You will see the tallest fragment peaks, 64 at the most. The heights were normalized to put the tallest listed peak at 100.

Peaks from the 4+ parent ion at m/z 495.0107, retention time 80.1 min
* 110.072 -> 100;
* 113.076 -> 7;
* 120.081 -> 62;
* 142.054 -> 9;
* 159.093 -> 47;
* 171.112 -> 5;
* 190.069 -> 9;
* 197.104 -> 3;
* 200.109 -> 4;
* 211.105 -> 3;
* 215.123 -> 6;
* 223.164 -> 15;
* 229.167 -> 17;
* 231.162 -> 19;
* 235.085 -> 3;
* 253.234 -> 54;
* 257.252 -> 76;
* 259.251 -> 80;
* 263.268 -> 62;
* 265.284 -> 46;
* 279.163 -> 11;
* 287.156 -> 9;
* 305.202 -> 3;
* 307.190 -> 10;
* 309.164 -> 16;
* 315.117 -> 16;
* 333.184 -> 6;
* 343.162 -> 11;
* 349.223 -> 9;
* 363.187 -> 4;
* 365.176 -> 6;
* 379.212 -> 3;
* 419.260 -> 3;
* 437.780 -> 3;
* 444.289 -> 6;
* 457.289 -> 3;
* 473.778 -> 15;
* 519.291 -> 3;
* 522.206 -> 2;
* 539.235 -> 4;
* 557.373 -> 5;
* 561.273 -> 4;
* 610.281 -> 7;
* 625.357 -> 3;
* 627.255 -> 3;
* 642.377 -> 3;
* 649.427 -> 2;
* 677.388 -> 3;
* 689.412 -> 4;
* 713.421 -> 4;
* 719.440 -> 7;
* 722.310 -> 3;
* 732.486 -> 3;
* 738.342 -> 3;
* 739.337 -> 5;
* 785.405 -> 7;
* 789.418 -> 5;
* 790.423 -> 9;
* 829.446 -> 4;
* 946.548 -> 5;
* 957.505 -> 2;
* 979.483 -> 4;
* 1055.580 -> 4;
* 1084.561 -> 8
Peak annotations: y_3+ = 379.212 | y_4+ = 539.235 | y_5+ = 610.281 | y_6+ = 738.342 | b_1++ = 231.162 | b_5+ = 946.548 | b_5++ = 473.778 | b_2-NH3+ = 557.373 | a_3+ = 732.486 | imm(H) = 110.072 | imm(F) = 120.081 | imm(W) = 159.093
What it could be:
1. (tmtpro)-RLWADHGVQAC(cam)FGR (0.90)
Theoretical neutral mass: 1976.0124 Da
Intensity explained: 31%
Bond coverage: 6 of 13
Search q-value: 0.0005

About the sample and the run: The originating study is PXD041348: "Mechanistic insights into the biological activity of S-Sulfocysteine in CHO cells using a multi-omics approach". Sampled organism(s): Cricetulus griseus. Recorded for this sample: run type: fraction series; strain: CHO-K1 GS; material: cells; extract: tryptic peptides, high pH reversed-phase fraction; fraction: fraction 4. The protein sample was treated with trypsin for digestion. Instrument of acquisition: timsTOF Pro.